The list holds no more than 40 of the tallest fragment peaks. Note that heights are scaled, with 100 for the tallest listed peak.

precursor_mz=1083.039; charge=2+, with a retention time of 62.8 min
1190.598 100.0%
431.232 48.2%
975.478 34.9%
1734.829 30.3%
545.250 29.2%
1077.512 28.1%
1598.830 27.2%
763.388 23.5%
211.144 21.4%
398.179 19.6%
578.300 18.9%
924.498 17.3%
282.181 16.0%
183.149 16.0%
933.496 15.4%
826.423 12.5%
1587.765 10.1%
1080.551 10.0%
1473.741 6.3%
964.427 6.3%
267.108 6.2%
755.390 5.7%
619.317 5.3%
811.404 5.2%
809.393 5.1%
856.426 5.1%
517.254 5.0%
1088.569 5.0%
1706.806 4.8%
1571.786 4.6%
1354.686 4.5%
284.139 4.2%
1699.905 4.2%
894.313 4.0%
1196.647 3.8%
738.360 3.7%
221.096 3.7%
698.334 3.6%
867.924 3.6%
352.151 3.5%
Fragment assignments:
1190.598: b11
431.232: y4
975.478: y8
1734.829: b15
545.250: internal PWNF
1077.512: b10
211.144: internal IP
398.179: internal PWN
578.300: y5
282.181: internal PLA
183.149: internal IP-CO
1587.765: b14
1473.741: b13
964.427: b9
267.108: b2
755.390: internal PWNFPL
619.317: b6
1088.569: y9
284.139: internal PW
221.096: y2
867.924: b15(2+)
Top hit: HEPVGVC[Carbamidomethyl]GQIIPWNFPLAM
Conf.: firm
Alternative assignments: none
Modified residues: carbamidomethylation on C7 | Molecular formula: C100H149N25O25S2 | Theoretical neutral mass: 2164.0598 Da | Matched intensity: 72% | Backbone bonds with an ion: 9 of 18 | Observed mass: 2164.063 Da | Order taken from the database: H1-E2, P3-V6, C7-Q9, P12-W13, P16-L17, A18-M19

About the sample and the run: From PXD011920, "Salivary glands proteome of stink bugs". Recorded for this sample: material: salivary glands (mature females); extract: soluble protein, trypsin digest. Protein digestion was performed with trypsin. The measurements were made on Q Exactive Plus.